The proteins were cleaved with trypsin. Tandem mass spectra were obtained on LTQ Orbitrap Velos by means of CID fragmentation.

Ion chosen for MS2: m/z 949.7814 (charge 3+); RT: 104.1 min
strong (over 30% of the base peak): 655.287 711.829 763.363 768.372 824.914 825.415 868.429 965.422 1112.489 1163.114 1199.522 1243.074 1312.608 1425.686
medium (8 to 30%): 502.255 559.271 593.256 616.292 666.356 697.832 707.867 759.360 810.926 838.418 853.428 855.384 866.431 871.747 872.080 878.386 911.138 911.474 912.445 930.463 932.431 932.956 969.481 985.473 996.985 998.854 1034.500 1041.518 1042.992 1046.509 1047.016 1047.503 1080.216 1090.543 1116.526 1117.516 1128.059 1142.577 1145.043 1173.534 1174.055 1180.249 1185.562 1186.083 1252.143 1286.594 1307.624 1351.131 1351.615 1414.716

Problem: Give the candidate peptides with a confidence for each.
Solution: SFKDDYVSTEHLLLSFSDFGGPEEK 0.99

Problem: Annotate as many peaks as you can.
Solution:
* 502.255 = y4
* 559.271 = y5
* 593.256 = b5
* 616.292 = y6
* 655.287 = b11^2
* 711.829 = b12^2
* 759.360 = b13-18^2
* 763.363 = y7
* 768.372 = b13^2
* 824.914 = b14^2
* 825.415 = b14^2 M+1
* 838.418 = y15^2
* 855.384 = b7
* 868.429 = b15^2
* 871.747 = y23^3
* 872.080 = y23^3 M+1
* 878.386 = y8
* 932.956 = b16-18^2
* 965.422 = y9
* 985.473 = b17^2
* 996.985 = y18^2
* 1042.992 = b18^2
* 1046.509 = y19^2
* 1047.016 = y19^2 M+1
* 1112.489 = y10
* 1116.526 = b19^2
* 1145.043 = b20^2
* 1185.562 = y21^2
* 1199.522 = y11
* 1243.074 = y22^2
* 1286.594 = b23^2
* 1312.608 = y12
* 1351.131 = b24^2
* 1425.686 = y13